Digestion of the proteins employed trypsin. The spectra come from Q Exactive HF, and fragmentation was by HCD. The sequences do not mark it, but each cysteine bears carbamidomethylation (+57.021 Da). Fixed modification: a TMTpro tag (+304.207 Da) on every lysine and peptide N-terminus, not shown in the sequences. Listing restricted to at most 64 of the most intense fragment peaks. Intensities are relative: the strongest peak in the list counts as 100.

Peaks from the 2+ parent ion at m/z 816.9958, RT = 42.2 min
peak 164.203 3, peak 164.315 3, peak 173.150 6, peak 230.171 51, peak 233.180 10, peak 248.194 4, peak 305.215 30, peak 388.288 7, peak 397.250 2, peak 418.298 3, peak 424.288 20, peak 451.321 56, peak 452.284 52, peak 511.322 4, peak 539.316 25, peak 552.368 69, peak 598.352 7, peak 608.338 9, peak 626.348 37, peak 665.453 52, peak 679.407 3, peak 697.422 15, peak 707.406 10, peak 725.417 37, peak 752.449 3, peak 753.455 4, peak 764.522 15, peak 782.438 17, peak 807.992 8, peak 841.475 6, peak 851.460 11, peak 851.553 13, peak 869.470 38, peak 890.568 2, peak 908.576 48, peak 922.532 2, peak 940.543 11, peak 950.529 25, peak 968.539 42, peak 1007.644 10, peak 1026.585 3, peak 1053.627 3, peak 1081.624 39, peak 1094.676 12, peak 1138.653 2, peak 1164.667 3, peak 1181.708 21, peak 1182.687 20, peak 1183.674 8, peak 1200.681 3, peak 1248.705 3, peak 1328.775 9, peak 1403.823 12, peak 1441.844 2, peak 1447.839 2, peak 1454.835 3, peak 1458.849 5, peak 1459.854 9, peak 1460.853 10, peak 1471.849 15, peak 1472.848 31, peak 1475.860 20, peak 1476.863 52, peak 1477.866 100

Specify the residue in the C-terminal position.
It is lysine (K).

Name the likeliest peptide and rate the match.
FSSVGSVITK, probability 0.99

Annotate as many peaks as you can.
305.215 cleaved tag; 424.288 a1; 451.321 y1; 452.284 b1; 511.322 a2; 539.316 b2; 552.368 y2; 598.352 a3; 608.338 b3-H2O; 626.348 b3; 665.453 y3; 697.422 a4; 707.406 b4-H2O; 725.417 b4; 764.522 y4; 782.438 b5; 807.992 p-H2O++; 841.475 a6; 851.460 b6-H2O; 851.553 y5; 869.470 b6; 890.568 y6-H2O; 908.576 y6; 940.543 a7; 950.529 b7-H2O; 968.539 b7; 1007.644 y7; 1053.627 a8; 1081.624 b8; 1094.676 y8; 1164.667 b9-H2O; 1181.708 y9

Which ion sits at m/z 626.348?
The peak at m/z 626.348 comes from b3, that is, the first 3 residues (FSS), charge 1+.

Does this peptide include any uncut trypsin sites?
No missed sites.

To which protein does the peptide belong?
Tumor protein D52 (TPD52, P55327), residues 154 to 163.

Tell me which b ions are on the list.
b1, b2, b3, b4, b5, b6, b7 and b8.